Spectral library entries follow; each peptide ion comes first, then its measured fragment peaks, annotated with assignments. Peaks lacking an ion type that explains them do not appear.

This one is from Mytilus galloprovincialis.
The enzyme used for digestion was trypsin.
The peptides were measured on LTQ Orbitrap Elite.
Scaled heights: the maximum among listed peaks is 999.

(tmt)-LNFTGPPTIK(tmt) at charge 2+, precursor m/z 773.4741
(841.532,457) (y6);(784.510,617) (y5);(762.434,392) (b5)
(576.371,159) (a3);(457.298,446) (b2);(376.276,481) (y1)
(343.255,368) (b1);(315.258,139) (a1);(230.170,999) (whole tag)
P(correct): 98%